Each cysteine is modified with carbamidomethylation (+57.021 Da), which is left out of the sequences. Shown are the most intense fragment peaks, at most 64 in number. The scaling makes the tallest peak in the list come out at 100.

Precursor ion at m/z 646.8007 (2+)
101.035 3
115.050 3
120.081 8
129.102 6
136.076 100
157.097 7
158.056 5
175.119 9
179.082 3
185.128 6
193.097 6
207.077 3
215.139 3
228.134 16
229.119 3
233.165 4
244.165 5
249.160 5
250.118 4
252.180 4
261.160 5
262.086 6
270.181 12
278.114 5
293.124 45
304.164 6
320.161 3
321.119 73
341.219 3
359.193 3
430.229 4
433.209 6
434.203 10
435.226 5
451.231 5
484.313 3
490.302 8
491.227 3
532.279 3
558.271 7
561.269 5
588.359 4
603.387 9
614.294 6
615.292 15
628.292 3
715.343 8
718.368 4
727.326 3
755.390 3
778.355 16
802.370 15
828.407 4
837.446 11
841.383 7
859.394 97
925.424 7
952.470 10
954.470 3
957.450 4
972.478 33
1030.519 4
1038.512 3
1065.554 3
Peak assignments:
101.035	b1
120.081	imm. F
136.076	imm. Y
158.056	b2
175.119	y1
293.124	a3
304.164	y2
321.119	b3
359.193	internal-IGST
434.203	b4
451.231	y3
491.227	b5
614.294	y4
715.343	y5
802.370	y6
841.383	y7-H2O
859.394	y7
954.470	y8-H2O
972.478	y8
Peptide call: (carb)-GGYIGSTYFER
Probability: 99%
Modified residues: carbamylation on the N-terminus
Precursor error: +2.7 ppm
Bond coverage: 10 of 10
Protein's organism: Homo sapiens
Neutral mass: 1291.587 Da

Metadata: The sample material stems from Homo sapiens. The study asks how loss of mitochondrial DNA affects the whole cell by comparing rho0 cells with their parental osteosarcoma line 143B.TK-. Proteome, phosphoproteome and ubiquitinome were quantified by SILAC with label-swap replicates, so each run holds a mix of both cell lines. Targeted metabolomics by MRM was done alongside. Sample conditions: material: cells; strain: 143B.TK- and its rho0 derivative (mixed); method: SILAC labelling, Q Exactive; silac mix: rho0 cells versus parental 143B.TK- cells. Digestion was done with trypsin. Ions fragmented via HCD.